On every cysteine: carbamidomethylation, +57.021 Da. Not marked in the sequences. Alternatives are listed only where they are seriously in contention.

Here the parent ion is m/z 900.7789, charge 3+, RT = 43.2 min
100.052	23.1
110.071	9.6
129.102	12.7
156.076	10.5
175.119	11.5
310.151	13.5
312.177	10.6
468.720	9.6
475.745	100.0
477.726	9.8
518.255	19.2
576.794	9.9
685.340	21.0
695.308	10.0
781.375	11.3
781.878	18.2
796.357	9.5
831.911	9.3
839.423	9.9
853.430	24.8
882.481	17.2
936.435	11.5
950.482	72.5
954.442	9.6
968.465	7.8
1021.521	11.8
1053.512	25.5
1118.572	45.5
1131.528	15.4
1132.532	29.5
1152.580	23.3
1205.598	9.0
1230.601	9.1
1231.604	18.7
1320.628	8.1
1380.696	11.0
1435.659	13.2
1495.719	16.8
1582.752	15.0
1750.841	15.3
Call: RMPPGAEAGSVVLDDSPAPPAPFEHR (confident, 99%)
Mods: none; Formula: C118H182N34O37S; Monoisotopic mass: 2699.3126 Da; Matched intensity: 70%; Cleavages seen: 13 of 25; Protein: Myosin light chain kinase 3 (MYLK3, Q32MK0); Position in protein: 475-500; Observed mass: 2699.315 Da; Residues whose order the peaks leave open: R1-S10, P20-A21, P22-E24
Peak labels: 110.071 -> imm. H | 175.119 -> y1 | 312.177 -> y2 | 468.720 -> b10-H2O 2+ | 475.745 -> y8 2+ | 477.726 -> b10 2+ | 518.255 -> b11-H2O 2+ | 576.794 -> b12 2+ | 685.340 -> y5 | 853.430 -> y7 | 936.435 -> b10-H2O | 950.482 -> y8 | 954.442 -> b10 | 1021.521 -> y9 | 1053.512 -> b11 | 1118.572 -> y10 | 1152.580 -> b12 | 1205.598 -> y11 | 1320.628 -> y12 | 1380.696 -> b14 | 1435.659 -> y13 | 1495.719 -> b15 | 1582.752 -> b16 | 1750.841 -> b18
Another precursor seems to contribute: VNQNLVYESGSLNFSK (2+, m/z 899.95): 839.423 -> y8 | 968.465 -> y9 | 1131.528 -> y10 | 1230.601 -> y11

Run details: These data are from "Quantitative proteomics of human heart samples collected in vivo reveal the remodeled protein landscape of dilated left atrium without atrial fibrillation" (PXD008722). The sample was sourced from Homo sapiens. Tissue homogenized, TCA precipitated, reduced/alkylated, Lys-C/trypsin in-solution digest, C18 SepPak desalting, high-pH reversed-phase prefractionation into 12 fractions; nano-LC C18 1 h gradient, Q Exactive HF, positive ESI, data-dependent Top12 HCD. Sample conditions: material: right atrium biopsy; clinical group: mitral valve regurgitation; fraction: 8. Proteins were cut into peptides with trypsin. Precursors were fragmented using HCD.